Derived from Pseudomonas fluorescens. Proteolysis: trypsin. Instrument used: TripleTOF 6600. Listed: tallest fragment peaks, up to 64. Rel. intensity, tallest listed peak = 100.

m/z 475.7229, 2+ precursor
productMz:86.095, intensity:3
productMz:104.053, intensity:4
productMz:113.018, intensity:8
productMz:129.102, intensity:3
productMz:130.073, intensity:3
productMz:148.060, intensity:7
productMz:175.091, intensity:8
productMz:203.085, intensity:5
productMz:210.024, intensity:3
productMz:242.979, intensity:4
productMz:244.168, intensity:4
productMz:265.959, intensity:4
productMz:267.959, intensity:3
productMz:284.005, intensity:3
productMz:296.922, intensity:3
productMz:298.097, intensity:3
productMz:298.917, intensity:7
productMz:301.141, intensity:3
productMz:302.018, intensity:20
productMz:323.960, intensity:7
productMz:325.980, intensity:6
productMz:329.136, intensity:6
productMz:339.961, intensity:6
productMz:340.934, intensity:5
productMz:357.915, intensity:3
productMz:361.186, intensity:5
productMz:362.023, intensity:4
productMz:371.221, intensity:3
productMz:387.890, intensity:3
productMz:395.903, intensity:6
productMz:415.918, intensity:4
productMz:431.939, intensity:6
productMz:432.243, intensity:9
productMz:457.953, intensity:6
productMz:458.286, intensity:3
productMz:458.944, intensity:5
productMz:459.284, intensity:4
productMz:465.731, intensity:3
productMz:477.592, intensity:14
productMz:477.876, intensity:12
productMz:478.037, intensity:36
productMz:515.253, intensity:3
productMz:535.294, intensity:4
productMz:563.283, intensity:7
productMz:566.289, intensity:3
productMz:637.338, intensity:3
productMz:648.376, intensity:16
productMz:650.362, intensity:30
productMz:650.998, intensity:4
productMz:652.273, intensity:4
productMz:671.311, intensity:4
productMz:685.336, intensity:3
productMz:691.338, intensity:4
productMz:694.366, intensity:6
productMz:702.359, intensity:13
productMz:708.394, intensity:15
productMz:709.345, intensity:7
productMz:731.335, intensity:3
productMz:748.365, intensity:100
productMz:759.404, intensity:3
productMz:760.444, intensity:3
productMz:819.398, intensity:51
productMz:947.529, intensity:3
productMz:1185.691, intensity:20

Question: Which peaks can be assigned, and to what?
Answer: {"432.243": "y4", "563.283": "y5 +M", "691.338": "y6 +Q", "748.365": "y7 +G", "819.398": "y8 +A", "203.085": "b2 +MA", "129.102": "y1-H2O", "731.335": "y7-NH3", "175.091": "a2", "104.053": "imm. M"}

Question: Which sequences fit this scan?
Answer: MAGQMPSTK
Reliability: 0.99